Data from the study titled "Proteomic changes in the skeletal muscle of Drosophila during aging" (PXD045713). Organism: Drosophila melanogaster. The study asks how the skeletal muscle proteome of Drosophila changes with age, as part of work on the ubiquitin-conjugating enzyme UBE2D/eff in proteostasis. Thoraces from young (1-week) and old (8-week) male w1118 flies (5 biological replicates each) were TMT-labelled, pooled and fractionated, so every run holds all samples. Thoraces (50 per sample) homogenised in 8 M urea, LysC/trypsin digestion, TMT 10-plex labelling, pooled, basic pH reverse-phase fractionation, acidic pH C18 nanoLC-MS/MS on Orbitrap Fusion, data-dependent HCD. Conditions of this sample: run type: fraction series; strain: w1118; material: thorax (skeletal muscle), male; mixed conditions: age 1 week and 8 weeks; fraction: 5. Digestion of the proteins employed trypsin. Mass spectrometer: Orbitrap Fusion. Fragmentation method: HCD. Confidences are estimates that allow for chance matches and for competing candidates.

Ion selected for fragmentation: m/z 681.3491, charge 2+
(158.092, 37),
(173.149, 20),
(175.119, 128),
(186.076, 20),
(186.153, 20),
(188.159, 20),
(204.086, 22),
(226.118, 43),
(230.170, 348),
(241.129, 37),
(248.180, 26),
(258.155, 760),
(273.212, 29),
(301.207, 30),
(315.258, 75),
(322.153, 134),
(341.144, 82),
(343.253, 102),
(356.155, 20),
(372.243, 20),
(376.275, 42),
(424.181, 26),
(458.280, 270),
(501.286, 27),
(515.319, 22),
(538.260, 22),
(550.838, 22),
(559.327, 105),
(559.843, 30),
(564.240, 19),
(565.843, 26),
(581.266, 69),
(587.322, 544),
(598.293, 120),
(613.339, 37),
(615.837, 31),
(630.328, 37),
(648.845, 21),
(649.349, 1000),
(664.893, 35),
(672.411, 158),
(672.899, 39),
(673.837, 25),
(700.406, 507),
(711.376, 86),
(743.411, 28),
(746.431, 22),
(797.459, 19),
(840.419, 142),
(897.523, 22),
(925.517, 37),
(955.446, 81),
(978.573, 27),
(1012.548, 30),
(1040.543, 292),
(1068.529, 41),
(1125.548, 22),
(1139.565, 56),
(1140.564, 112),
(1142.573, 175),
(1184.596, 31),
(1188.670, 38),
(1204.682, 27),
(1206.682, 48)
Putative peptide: [TMT6plex]-LDEIPQDM[Oxidation]R - 99%
Mods: a TMT 6/10/11-plex tag on the N-terminus and oxidation on M8; Molecular formula: C54[13C]4H97N14[15N]O20S; Intensity explained: 78%; Species: Drosophila melanogaster; Residues whose order the peaks leave open: none
Assignments:
(158.092, 37) <y(1)-NH3>,
(173.149, 20) <unknown>,
(175.119, 128) <y(1)>,
(186.076, 20) <unknown>,
(186.153, 20) <unknown>,
(188.159, 20) <unknown>,
(204.086, 22) <unknown>,
(226.118, 43) <unknown>,
(230.170, 348) <tag ion>,
(241.129, 37) <unknown>,
(248.180, 26) <unknown>,
(258.155, 760) <y(2)-CH4SO>,
(273.212, 29) <unknown>,
(301.207, 30) <unknown>,
(315.258, 75) <a(1)>,
(322.153, 134) <y(2)>,
(341.144, 82) <int PQD>,
(343.253, 102) <b(1)>,
(356.155, 20) <unknown>,
(372.243, 20) <unknown>,
(376.275, 42) <unknown>,
(424.181, 26) <unknown>,
(458.280, 270) <b(2)>,
(501.286, 27) <unknown>,
(515.319, 22) <unknown>,
(538.260, 22) <unknown>,
(550.838, 22) <unknown>,
(559.327, 105) <a(3)>,
(559.843, 30) <unknown>,
(564.240, 19) <unknown>,
(565.843, 26) <unknown>,
(581.266, 69) <unknown>,
(587.322, 544) <b(3)>,
(598.293, 120) <y(5)-CH4SO>,
(613.339, 37) <unknown>,
(615.837, 31) <unknown>,
(630.328, 37) <unknown>,
(648.845, 21) <unknown>,
(649.349, 1000) <p-CH4SO++>,
(664.893, 35) <unknown>,
(672.411, 158) <a(4)>,
(672.899, 39) <unknown>,
(673.837, 25) <unknown>,
(700.406, 507) <b(4)>,
(711.376, 86) <y(6)-CH4SO>,
(743.411, 28) <unknown>,
(746.431, 22) <unknown>,
(797.459, 19) <b(5)>,
(840.419, 142) <y(7)-CH4SO>,
(897.523, 22) <a(6)>,
(925.517, 37) <b(6)>,
(955.446, 81) <y(8)-CH4SO>,
(978.573, 27) <unknown>,
(1012.548, 30) <a(7)>,
(1040.543, 292) <b(7)>,
(1068.529, 41) <unknown>,
(1125.548, 22) <unknown>,
(1139.565, 56) <unknown>,
(1140.564, 112) <unknown>,
(1142.573, 175) <unknown>,
(1184.596, 31) <unknown>,
(1188.670, 38) <unknown>,
(1204.682, 27) <unknown>,
(1206.682, 48) <unknown>